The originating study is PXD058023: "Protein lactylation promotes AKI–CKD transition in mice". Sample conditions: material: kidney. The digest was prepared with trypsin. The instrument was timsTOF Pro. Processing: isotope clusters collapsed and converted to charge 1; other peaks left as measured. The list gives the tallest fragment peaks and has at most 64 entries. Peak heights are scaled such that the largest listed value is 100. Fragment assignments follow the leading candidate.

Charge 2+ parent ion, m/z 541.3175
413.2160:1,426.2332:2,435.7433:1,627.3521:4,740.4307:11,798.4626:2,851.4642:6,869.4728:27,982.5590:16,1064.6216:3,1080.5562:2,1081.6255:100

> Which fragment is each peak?
413.2160: y3 +EHK | 627.3521: y4 +K[+86.0368] | 740.4307: y5 +L | 869.4728: y6 +E | 982.5590: y7 +L | 798.4626: b6 | 851.4642: y6-H2O | 426.2332: y6-H2O^2 | 1081.6255: parent

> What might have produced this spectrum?
VLELK[+86.0368]EHK, probability 0.90

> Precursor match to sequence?
Expected m/z 541.3162; deviation +2.3 ppm.

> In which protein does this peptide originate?
Heterogeneous nuclear ribonucleoprotein D-like (Hnrnpdl, Q9Z130), residues 86 to 93.

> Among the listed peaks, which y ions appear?
y3, y4, y5, y6 and y7.